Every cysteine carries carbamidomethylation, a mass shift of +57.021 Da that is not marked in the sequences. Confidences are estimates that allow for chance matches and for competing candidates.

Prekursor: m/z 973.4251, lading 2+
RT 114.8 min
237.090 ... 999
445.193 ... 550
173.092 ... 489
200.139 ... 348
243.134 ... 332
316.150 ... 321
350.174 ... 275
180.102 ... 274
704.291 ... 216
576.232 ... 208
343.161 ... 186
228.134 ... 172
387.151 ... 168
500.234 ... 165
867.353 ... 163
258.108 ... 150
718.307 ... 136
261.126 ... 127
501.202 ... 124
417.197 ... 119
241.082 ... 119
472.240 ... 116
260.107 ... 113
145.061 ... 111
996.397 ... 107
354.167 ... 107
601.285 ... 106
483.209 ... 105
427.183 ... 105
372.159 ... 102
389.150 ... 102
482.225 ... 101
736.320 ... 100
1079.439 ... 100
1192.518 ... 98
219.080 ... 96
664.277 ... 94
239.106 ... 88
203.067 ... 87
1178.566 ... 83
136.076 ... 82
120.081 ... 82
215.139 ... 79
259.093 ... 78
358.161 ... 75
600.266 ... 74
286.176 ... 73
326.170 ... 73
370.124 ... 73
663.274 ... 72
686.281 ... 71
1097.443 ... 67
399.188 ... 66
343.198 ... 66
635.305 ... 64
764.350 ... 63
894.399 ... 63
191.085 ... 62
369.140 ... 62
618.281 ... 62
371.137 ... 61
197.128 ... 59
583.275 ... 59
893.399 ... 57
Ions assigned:
m/z 237.090: y2
m/z 350.174: y3
m/z 736.320: y6
m/z 203.067: b2
m/z 316.150: b3
m/z 445.193: b4
m/z 576.232: b5
m/z 704.291: b6
m/z 867.353: b7
m/z 996.397: b8
m/z 1097.443: b9
m/z 173.092: y2-CH4SO
m/z 219.080: y2-H2O
m/z 286.176: y3-CH4SO
m/z 718.307: y6-H2O
m/z 427.183: b4-H2O
m/z 686.281: b6-H2O
m/z 1079.439: b9-H2O
m/z 1192.518: b10-H2O
m/z 417.197: a4
m/z 197.128: internal TL-H2O
m/z 215.139: internal TL
m/z 241.082: internal EE-H2O
m/z 243.134: internal LE
m/z 258.108: internal QE
m/z 259.093: internal EE
m/z 260.107: internal MQ
m/z 261.126: internal LM[+15.9949]
m/z 343.198: internal TLQ
m/z 358.161: internal DLE
m/z 369.140: internal QEE-H2O
m/z 371.137: internal EMQ-H2O
m/z 387.151: internal QEE
m/z 389.150: internal EMQ
m/z 472.240: internal ETLQ
m/z 500.234: internal LQEE
m/z 136.076: Imm-Y
Peptide call: SDLEMQYETLQEELM[+15.9949]A [0.99]
Elemental formula: C81H128N18O33S2 | Theoretical neutral mass: 1944.8333 Da | Precursor mass error: +1.2 ppm | Explained intensity: 69% | Cleavages seen: 11 of 15 | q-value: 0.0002 | Protein match: Keratin, type I cytoskeletal 9 (KRT9, P35527) | Protein positions: 272-287 | Precursor neutral mass: 1944.836 Da | Specificity: one end was not made by the enzyme

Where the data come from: The sample under study is from Homo sapiens. Recorded for this sample: strain: SMS-CTR; material: rhabdomyosarcoma cell line; genotype: HRAS Q61K mutant; extract: multiplexed kinase inhibitor bead enrichment. The protein sample was treated with trypsin for digestion. The mass spectrometer used was Q Exactive HF, with HCD as the fragmentation method.